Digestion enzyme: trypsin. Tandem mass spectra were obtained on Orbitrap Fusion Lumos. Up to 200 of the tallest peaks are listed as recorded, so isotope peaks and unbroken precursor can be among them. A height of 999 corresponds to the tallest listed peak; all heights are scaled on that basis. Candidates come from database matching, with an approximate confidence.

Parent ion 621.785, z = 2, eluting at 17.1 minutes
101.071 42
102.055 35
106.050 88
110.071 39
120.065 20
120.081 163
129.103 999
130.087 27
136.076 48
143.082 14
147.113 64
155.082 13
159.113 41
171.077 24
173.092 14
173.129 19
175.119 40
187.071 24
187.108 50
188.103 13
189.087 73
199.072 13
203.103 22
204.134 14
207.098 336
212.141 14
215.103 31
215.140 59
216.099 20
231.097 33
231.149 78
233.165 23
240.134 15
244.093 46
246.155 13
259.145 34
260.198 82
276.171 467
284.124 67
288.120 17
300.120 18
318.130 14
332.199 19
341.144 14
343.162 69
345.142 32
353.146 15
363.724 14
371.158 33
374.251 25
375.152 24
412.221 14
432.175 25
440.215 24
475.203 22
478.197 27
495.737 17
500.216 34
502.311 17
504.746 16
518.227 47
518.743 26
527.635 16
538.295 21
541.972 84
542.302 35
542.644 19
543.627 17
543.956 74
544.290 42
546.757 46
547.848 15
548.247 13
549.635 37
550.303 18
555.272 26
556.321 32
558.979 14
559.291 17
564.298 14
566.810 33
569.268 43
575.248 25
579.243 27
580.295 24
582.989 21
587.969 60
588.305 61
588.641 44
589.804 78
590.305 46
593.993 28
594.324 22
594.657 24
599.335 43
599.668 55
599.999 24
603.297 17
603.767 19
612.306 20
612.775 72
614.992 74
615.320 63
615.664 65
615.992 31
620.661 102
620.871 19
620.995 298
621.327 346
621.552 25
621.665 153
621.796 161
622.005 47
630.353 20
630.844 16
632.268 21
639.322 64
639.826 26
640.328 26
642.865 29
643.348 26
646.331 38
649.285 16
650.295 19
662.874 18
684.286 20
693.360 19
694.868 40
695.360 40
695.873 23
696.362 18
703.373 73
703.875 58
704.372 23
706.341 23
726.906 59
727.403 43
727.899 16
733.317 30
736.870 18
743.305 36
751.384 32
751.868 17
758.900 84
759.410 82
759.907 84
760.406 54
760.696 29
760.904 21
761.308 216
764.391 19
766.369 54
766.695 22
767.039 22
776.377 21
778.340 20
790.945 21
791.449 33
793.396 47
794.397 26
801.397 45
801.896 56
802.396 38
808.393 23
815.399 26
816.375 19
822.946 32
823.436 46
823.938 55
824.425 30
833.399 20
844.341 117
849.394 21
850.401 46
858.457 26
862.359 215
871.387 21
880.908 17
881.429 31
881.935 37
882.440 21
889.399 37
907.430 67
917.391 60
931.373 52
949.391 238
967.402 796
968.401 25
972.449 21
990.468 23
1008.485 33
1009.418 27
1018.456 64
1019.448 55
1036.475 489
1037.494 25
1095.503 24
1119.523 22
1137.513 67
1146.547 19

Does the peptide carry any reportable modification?
None to report.

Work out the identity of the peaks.
106.05 is y1 +S | 207.10 is y2 +T | 684.29 is y7 | 967.40 is y10 +PGE | 1095.50 is y11 +K | 548.25 is y11^2 | 276.17 is b2 +FK | 559.29 is b5 +PGE | 646.33 is b6 +S | 793.40 is b7 +F | 850.40 is b8 +G | 907.43 is b9 +G | 1036.48 is b10 +E | 518.74 is b10^2 | 1137.51 is b11 +T | 569.27 is b11^2 | 189.09 is y2-18 | 318.13 is y3-18 | 375.15 is y4-18 | 432.18 is y5-18 | 579.24 is y6-18 | 949.39 is y10-18 | 259.15 is b2-17 | 776.38 is b7-17 | 833.40 is b8-17 | 1018.46 is b10-18 | 1119.52 is b11-18 | 1008.49 is a10 | 612.78 is prec-18^2 | 244.09 is internal GGE | 284.12 is internal PGE | 288.12 is internal GET | 345.14 is internal GGET | 371.16 is internal PGES | 412.22 is internal KPGE | 518.23 is internal PGESF | 575.25 is internal PGESFG | 102.06 is immonium E | 120.08 is immonium F | 794.40 is b7+i | 968.40 is y10+i

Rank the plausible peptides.
1) FKPGESFGGETS - 99%

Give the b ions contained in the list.
b2, b5, b6, b7, b8, b9, b10 and b11.